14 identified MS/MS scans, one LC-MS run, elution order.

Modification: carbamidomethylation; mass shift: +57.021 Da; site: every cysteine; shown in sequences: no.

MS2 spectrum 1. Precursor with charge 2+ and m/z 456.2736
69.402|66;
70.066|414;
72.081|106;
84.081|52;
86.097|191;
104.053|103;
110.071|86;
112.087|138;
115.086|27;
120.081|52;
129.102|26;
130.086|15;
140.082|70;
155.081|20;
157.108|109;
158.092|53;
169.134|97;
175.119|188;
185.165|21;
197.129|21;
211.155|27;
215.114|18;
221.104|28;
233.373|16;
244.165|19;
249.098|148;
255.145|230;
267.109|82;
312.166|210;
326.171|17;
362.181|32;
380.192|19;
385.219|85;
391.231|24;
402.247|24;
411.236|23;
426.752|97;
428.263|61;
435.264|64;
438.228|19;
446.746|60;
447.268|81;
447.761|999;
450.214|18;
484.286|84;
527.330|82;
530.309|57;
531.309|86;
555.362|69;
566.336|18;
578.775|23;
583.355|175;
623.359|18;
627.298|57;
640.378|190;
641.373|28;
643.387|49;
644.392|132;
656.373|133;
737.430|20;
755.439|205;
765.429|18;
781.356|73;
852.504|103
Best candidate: RVEVVGPR - confident
Fragment matches: 70.066 = immonium P; 72.081 = immonium V; 112.087 = immonium R-NH3; 155.081 = int GP; 157.108 = y1-H2O; 158.092 = y1-NH3; 175.119 = y1; 255.145 = y2-NH3; 312.166 = y3-NH3; 385.219 = b3; 411.236 = y4-NH3; 428.263 = y4; 447.268 = precursor-H2O²⁺; 447.761 = precursor-NH3²⁺; 484.286 = b4; 527.330 = y5; 555.362 = a5; 583.355 = b5; 640.378 = b6; 656.373 = y6; 737.430 = b7; 755.439 = y7

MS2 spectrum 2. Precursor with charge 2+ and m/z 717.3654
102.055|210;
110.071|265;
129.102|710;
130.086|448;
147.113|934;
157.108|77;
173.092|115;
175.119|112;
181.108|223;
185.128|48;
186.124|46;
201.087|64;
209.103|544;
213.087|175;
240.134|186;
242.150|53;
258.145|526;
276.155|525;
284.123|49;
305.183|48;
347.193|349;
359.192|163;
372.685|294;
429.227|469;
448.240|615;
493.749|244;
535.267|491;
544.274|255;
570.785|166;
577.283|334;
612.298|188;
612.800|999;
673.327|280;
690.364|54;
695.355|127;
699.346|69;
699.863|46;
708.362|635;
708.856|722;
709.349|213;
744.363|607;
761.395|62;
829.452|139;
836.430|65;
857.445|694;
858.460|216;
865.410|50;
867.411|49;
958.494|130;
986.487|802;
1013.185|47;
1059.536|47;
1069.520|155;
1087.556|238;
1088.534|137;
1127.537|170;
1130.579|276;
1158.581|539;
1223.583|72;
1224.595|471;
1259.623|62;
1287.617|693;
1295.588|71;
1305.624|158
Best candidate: RGATSAEAIETAEK - confident
Protein match: Leucine--tRNA ligase (leuS, A0A3G8M1A8)
Fragment matches: 102.055 = immonium E; 129.102 = y1-H2O; 130.086 = y1-NH3; 147.113 = y1; 173.092 = int AT; 185.128 = int AI; 201.087 = int AE; 258.145 = y2-H2O; 276.155 = y2; 347.193 = y3; 372.685 = b8²⁺; 429.227 = b9²⁺; 448.240 = y4; 493.749 = b10²⁺; 535.267 = b11-H2O²⁺; 570.785 = b12-H2O²⁺; 577.283 = y5; 673.327 = b7; 690.364 = y6; 708.362 = precursor-H2O²⁺; 708.856 = precursor-NH3²⁺; 744.363 = b8; 829.452 = a9; 857.445 = b9; 958.494 = a10; 986.487 = b10; 1069.520 = b11-H2O; 1130.579 = a12; 1158.581 = b12; 1259.623 = a13; 1287.617 = b13

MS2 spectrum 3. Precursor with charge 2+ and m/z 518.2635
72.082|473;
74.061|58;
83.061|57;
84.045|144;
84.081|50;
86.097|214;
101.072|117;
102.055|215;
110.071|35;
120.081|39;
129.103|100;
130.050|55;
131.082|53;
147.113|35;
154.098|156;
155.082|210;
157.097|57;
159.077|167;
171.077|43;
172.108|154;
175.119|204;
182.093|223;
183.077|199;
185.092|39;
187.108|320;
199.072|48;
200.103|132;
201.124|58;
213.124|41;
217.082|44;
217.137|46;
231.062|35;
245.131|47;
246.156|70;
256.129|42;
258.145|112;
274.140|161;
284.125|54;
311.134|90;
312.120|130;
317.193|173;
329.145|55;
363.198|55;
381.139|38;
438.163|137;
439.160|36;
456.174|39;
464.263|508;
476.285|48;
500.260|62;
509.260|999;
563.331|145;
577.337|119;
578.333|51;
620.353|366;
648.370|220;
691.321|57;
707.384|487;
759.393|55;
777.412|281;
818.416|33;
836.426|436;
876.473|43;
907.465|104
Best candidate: QAESGVFAAR - confident
Fragment matches: 72.082 = immonium V; 84.045 = immonium E-H2O; 101.072 = a1; 102.055 = immonium E; 120.081 = immonium F; 129.103 = int GV-CO; 157.097 = int GV; 172.108 = a2; 175.119 = y1; 182.093 = b2-H2O; 183.077 = b2-NH3; 199.072 = int ES-H2O; 200.103 = b2; 217.082 = int ES; 246.156 = y2; 311.134 = b3-H2O; 312.120 = b3-NH3; 317.193 = y3; 329.145 = b3; 456.174 = b5-NH3; 464.263 = y4; 509.260 = precursor-H2O²⁺; 563.331 = y5; 620.353 = y6; 707.384 = y7; 818.416 = y8-H2O; 836.426 = y8; 907.465 = y9
Looks chimeric with: TGVEATITSR, 2+, precursor 517.78. Ions: 159.077 = b2; 258.145 = b3; 363.198 = y3; 476.285 = y4; 648.370 = y6; 777.412 = y7

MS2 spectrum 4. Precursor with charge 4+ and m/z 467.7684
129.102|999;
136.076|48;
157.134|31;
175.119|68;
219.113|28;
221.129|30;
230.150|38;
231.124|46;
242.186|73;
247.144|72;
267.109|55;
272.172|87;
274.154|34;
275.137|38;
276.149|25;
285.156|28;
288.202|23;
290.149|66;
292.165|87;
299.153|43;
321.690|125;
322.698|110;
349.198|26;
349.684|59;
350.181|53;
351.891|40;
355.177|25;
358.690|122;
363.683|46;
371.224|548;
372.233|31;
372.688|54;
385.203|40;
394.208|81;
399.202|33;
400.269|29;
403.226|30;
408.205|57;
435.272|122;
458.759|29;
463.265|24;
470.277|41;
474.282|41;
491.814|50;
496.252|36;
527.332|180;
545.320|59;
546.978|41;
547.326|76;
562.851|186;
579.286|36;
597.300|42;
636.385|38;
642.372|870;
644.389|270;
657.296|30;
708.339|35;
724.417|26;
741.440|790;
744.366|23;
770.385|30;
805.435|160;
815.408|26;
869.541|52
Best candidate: TKHETFAALKPPFKPR - confident
Protein match: Aldehyde dehydrogenase (EHO51_00935, A0A3G8M0J4)
Fragment matches: 175.119 = y1; 219.113 = int FA; 230.150 = b2; 242.186 = int LK; 267.109 = int HE; 272.172 = y2; 290.149 = b5-H2O²⁺; 299.153 = b5²⁺; 322.698 = y5²⁺; 349.198 = b3-H2O; 350.181 = b3-NH3; 351.891 = y9³⁺; 363.683 = b6-H2O²⁺; 371.224 = y6²⁺; 372.688 = b6²⁺; 399.202 = b7-H2O²⁺; 400.269 = y3; 408.205 = b7²⁺; 435.272 = y7²⁺; 463.265 = precursor-H2O⁴⁺; 470.277 = int KPPF; 491.814 = y8²⁺; 496.252 = b4; 527.332 = y9²⁺; 546.978 = y14³⁺; 562.851 = y10²⁺; 579.286 = b5-H2O; 597.300 = b5; 636.385 = y11²⁺; 644.389 = y5; 724.417 = y6-NH3; 741.440 = y6; 744.366 = b6; 815.408 = b7; 869.541 = y7

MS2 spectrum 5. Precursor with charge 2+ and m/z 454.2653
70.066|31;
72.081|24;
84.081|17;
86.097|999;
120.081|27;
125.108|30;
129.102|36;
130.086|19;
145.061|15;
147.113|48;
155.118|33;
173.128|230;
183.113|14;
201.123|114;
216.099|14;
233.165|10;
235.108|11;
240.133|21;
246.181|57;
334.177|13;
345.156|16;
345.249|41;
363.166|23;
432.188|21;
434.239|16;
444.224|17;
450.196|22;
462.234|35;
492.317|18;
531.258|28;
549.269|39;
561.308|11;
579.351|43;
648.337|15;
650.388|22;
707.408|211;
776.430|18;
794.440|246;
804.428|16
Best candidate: LSGASFVVK - confident
Fragment matches: 72.081 = immonium V; 84.081 = immonium K-NH3; 86.097 = immonium L/I; 120.081 = immonium F; 129.102 = y1-H2O; 130.086 = y1-NH3; 145.061 = int SG; 147.113 = y1; 173.128 = a2; 183.113 = b2-H2O; 201.123 = b2; 216.099 = int SGA; 235.108 = int SF; 240.133 = b3-H2O; 246.181 = y2; 334.177 = int SFV; 345.249 = y3; 363.166 = int GASF; 492.317 = y4; 579.351 = y5; 650.388 = y6; 707.408 = y7; 776.430 = y8-H2O; 794.440 = y8

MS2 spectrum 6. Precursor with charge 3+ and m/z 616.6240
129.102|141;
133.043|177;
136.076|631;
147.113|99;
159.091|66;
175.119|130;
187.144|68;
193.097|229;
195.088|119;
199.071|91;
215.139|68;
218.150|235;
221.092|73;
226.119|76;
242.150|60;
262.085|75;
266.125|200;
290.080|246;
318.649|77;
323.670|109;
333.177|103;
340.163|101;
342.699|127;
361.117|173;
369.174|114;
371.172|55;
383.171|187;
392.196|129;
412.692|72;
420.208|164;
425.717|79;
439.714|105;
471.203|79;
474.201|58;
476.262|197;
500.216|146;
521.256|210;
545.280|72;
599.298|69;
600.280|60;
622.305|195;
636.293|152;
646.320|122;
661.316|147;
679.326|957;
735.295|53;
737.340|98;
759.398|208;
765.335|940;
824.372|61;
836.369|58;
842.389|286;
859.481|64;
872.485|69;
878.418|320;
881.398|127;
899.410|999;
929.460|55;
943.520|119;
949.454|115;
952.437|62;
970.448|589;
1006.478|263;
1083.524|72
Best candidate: GHAPLCELAGYGTTSDAK - confident
Fragment matches: 129.102 = y1-H2O; 133.043 = immonium C(cam); 136.076 = immonium Y; 147.113 = y1; 193.097 = int GY-CO; 195.088 = b2; 218.150 = y2; 221.092 = int GY; 242.150 = int LAG; 262.085 = int CE-CO; 266.125 = b3; 290.080 = int CE; 318.649 = b6²⁺; 333.177 = y3; 340.163 = y7²⁺; 371.172 = int PLC; 383.171 = b7²⁺; 412.692 = y8-H2O²⁺; 420.208 = y4; 439.714 = b8²⁺; 474.201 = int CELA; 476.262 = b5; 500.216 = int PLCE; 521.256 = y5; 622.305 = y6; 636.293 = b6; 661.316 = y7-H2O; 679.326 = y7; 737.340 = a7; 765.335 = b7; 824.372 = y8-H2O; 842.389 = y8; 878.418 = b8; 881.398 = y9-H2O; 899.410 = y9; 949.454 = b9; 952.437 = y10-H2O; 970.448 = y10; 1006.478 = b10; 1083.524 = y11

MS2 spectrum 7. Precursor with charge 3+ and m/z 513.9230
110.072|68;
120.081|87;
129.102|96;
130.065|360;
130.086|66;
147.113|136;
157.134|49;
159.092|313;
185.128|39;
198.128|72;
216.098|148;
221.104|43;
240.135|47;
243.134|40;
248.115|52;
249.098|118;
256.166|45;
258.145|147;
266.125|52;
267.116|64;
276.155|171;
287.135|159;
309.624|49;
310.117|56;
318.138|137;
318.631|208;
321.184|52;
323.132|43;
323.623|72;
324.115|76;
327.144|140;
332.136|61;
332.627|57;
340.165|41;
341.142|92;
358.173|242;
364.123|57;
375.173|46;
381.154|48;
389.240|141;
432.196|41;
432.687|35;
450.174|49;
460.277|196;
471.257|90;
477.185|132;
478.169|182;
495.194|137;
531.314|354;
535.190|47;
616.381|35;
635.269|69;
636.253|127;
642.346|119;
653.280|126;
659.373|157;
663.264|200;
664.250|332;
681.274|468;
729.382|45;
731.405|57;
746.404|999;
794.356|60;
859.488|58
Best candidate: QHDNWLSQAAIEK - confident
Protein match: NADH-quinone oxidoreductase subunit NuoE (nuoE, A0ABX6EIK2)
Fragment matches: 110.072 = immonium H; 129.102 = y1-H2O; 130.086 = y1-NH3; 147.113 = y1; 157.134 = int AI-CO; 159.092 = immonium W; 185.128 = int AI; 216.098 = int SQ; 243.134 = int IE; 248.115 = b2-H2O; 249.098 = b2-NH3; 256.166 = int AAI; 258.145 = y2-H2O; 266.125 = b2; 276.155 = y2; 287.135 = int SQA; 321.184 = y6-H2O²⁺; 332.136 = b5-H2O²⁺; 332.627 = b5-NH3²⁺; 341.142 = b5²⁺; 358.173 = int SQAA; 364.123 = b3-NH3; 381.154 = b3; 389.240 = y3; 432.196 = b7-H2O²⁺; 432.687 = b7-NH3²⁺; 460.277 = y4; 477.185 = b4-H2O; 478.169 = b4-NH3; 495.194 = b4; 531.314 = y5; 642.346 = y6-NH3; 653.280 = a5; 659.373 = y6; 663.264 = b5-H2O; 664.250 = b5-NH3; 681.274 = b5; 729.382 = y7-NH3; 746.404 = y7; 794.356 = b6; 859.488 = y8

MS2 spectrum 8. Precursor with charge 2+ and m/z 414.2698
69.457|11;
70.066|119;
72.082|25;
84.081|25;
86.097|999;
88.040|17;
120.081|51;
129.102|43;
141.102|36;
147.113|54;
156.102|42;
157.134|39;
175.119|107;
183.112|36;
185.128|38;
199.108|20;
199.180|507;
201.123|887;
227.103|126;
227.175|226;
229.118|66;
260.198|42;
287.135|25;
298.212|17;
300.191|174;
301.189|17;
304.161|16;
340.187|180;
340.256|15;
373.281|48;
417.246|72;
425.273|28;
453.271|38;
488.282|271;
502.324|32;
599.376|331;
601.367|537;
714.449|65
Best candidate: LLLAIER - confident
Fragment matches: 86.097 = immonium L/I; 157.134 = int LA-CO; 175.119 = y1; 185.128 = int LA; 199.180 = a2; 227.175 = b2; 287.135 = y2-NH3; 298.212 = int LLA; 301.189 = y5²⁺; 304.161 = y2; 340.256 = b3; 417.246 = y3; 488.282 = y4; 601.367 = y5; 714.449 = y6

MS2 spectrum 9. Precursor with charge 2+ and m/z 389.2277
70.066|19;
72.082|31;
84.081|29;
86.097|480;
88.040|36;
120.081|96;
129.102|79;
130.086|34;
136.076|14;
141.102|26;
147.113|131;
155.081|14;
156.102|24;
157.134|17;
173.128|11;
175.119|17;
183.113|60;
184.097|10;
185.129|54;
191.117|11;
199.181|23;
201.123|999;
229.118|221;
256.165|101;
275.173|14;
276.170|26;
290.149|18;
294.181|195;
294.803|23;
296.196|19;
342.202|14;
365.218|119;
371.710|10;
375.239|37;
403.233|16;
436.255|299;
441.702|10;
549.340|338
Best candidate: IDLAAFK - confident
Protein match: EF-hand domain-containing protein (LMG27198_26310, A0A9W6LST5)
Fragment matches: 84.081 = immonium K-NH3; 86.097 = immonium L/I; 88.040 = immonium D; 120.081 = immonium F; 129.102 = y1-H2O; 130.086 = y1-NH3; 147.113 = y1; 157.134 = int LA-CO; 185.129 = int LA; 201.123 = a2; 229.118 = b2; 256.165 = int LAA; 275.173 = y5²⁺; 276.170 = y2-H2O; 290.149 = int AAF; 294.181 = y2; 342.202 = b3; 365.218 = y3; 403.233 = int LAAF; 436.255 = y4; 549.340 = y5

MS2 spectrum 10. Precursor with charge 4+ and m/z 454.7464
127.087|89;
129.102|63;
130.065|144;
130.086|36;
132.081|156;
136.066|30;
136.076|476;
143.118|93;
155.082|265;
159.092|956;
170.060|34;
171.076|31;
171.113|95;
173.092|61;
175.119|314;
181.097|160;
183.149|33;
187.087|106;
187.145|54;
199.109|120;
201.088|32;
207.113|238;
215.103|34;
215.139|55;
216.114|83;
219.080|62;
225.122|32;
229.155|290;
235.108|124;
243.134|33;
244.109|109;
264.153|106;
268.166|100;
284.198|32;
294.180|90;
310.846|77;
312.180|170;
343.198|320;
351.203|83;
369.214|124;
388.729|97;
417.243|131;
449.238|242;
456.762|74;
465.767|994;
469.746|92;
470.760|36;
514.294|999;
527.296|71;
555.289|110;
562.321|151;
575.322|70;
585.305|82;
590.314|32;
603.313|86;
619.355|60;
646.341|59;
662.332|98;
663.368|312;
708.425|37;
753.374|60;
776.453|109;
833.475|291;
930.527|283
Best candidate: YAPTIGWPPGLTIHHR - confident
Fragment matches: 127.087 = int PG-CO; 136.076 = immonium Y; 143.118 = int IG-CO; 155.082 = int PG; 159.092 = immonium W; 171.113 = int IG; 175.119 = y1; 181.097 = int PT-H2O; 187.145 = int TI-CO; 199.109 = int PT; 207.113 = a2; 215.139 = int TI; 216.114 = int GW-CO; 225.122 = y3²⁺; 235.108 = b2; 244.109 = int GW; 268.166 = int PGL; 310.846 = y8³⁺; 312.180 = y2; 343.198 = y9³⁺; 369.214 = int PTIG; 388.729 = y6²⁺; 417.243 = y7²⁺; 449.238 = y3; 456.762 = y8-H2O²⁺; 465.767 = y8²⁺; 514.294 = y9²⁺; 555.289 = int PTIGW; 562.321 = y4; 575.322 = a6; 585.305 = b6-H2O; 603.313 = b6; 619.355 = int PGLTIH; 646.341 = y5-NH3; 663.368 = y5; 776.453 = y6; 833.475 = y7; 930.527 = y8

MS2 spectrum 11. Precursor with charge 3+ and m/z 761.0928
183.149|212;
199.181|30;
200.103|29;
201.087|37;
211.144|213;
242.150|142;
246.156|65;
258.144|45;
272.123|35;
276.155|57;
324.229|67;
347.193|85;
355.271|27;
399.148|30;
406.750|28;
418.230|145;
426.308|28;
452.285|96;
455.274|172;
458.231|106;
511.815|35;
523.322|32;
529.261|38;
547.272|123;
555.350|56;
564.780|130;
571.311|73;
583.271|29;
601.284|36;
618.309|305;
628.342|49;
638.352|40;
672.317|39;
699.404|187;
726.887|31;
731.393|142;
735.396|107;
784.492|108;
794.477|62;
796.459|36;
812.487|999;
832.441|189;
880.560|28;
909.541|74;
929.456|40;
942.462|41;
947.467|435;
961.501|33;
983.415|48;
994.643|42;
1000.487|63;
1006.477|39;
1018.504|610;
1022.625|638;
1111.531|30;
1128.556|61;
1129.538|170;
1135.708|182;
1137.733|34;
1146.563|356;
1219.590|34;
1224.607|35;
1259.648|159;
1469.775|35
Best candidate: KIIAESGIPIIQADTLAEAAEK - confident
Protein match: Succinate--CoA ligase [ADP-forming] subunit beta (sucC, A0ABX6EIR5)
Fragment matches: 183.149 = int IP-CO; 200.103 = int QA; 201.087 = int AE; 211.144 = int IP; 242.150 = int IQ; 258.144 = y2-H2O; 272.123 = int AEA; 276.155 = y2; 324.229 = int IPI; 347.193 = y3; 355.271 = b3; 406.750 = b8²⁺; 418.230 = y4; 426.308 = b4; 452.285 = int PIIQ; 455.274 = b9²⁺; 511.815 = b10²⁺; 523.322 = int PIIQA; 529.261 = y5-H2O; 547.272 = y5; 555.350 = b5; 564.780 = y11-H2O²⁺; 601.284 = y6-NH3; 618.309 = y6; 638.352 = int PIIQAD; 699.404 = b7; 726.887 = y14-NH3²⁺; 731.393 = y7; 735.396 = y14²⁺; 784.492 = a8; 794.477 = b8-H2O; 812.487 = b8; 832.441 = y8; 909.541 = b9; 929.456 = y9-H2O; 947.467 = y9; 1000.487 = y10-H2O; 1018.504 = y10; 1022.625 = b10; 1128.556 = y11-H2O; 1129.538 = y11-NH3; 1135.708 = b11; 1146.563 = y11; 1259.648 = y12; 1469.775 = y14

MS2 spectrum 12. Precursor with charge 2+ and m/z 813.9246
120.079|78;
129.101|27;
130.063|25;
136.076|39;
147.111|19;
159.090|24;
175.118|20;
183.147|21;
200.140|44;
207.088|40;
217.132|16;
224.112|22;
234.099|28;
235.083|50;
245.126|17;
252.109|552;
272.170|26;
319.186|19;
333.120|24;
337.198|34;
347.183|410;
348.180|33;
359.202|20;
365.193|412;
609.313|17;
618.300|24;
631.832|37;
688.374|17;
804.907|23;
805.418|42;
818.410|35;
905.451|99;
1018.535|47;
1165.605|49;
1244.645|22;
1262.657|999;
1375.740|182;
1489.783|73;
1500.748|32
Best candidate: HNIPFLSSLMQSPR - confident
Fragment matches: 120.079 = immonium F; 175.118 = y1; 217.132 = int PF-CO; 224.112 = a2; 234.099 = b2-H2O; 235.083 = b2-NH3; 245.126 = int PF; 252.109 = b2; 272.170 = y2; 337.198 = a3; 347.183 = b3-H2O; 359.202 = y3; 365.193 = b3; 609.313 = b5; 618.300 = y5; 631.832 = y11²⁺; 688.374 = y12²⁺; 805.418 = precursor-NH3²⁺; 905.451 = y8; 1018.535 = y9; 1165.605 = y10; 1244.645 = y11-H2O; 1262.657 = y11; 1375.740 = y12; 1489.783 = y13

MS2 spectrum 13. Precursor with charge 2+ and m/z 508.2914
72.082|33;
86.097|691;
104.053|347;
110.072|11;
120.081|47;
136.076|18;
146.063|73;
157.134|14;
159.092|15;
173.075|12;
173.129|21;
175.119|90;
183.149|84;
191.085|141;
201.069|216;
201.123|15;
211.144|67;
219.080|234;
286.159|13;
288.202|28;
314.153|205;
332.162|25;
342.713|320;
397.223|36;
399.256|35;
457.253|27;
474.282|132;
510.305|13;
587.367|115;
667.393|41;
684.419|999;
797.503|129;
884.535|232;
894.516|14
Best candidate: MSLPLWLR - confident
Fragment matches: 86.097 = immonium L/I; 104.053 = immonium M; 159.092 = immonium W; 173.129 = int SL-CO; 175.119 = y1; 183.149 = int LP-CO; 191.085 = a2; 201.069 = b2-H2O; 201.123 = int SL; 211.144 = int LP; 219.080 = b2; 288.202 = y2; 314.153 = b3-H2O; 332.162 = b3; 342.713 = y5²⁺; 397.223 = int PLW; 399.256 = y6²⁺; 457.253 = y3-NH3; 474.282 = y3; 510.305 = int LPLW; 587.367 = y4; 667.393 = y5-NH3; 684.419 = y5; 797.503 = y6; 884.535 = y7

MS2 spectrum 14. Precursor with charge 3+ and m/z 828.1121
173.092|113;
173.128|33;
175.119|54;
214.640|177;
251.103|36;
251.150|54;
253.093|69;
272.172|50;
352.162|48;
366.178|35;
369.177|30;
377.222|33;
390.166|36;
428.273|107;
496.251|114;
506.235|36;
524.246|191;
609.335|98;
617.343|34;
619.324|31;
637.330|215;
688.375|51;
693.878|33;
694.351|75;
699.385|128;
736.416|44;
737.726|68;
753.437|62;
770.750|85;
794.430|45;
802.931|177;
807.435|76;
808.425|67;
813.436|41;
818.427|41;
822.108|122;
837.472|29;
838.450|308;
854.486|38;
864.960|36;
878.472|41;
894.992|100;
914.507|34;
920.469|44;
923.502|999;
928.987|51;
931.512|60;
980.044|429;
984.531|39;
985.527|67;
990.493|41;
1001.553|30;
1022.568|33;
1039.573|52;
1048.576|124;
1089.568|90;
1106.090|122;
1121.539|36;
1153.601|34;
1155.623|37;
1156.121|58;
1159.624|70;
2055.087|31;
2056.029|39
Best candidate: TAVDHLGIAGFAGASLFTPLDRPR - confident
Fragment matches: 173.092 = b2; 175.119 = y1; 214.640 = y3²⁺; 251.150 = int HL; 253.093 = int DH; 272.172 = y2; 352.162 = int VDH; 366.178 = int DHL; 369.177 = b4-H2O; 377.222 = y6²⁺; 428.273 = y3; 496.251 = a5; 506.235 = b5-H2O; 524.246 = b5; 609.335 = a6; 619.324 = b6-H2O; 637.330 = b6; 694.351 = b7; 736.416 = y6-NH3; 737.726 = y21³⁺; 753.437 = y6; 770.750 = y22³⁺; 794.430 = y23³⁺; 802.931 = y15²⁺; 807.435 = b8; 822.108 = precursor-H2O³⁺; 838.450 = y16²⁺; 854.486 = y7; 878.472 = b9; 894.992 = y17²⁺; 923.502 = y18²⁺; 980.044 = y19²⁺; 984.531 = y8-NH3; 1001.553 = y8; 1039.573 = y20-H2O²⁺; 1048.576 = y20²⁺; 1106.090 = b22²⁺; 1153.601 = b12; 1155.623 = y22²⁺; 1156.121 = y22²⁺ 13C

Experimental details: The sample was prepared from Methylocystis hydrogenophila. For digestion, trypsin was used. Recorded on Q Exactive.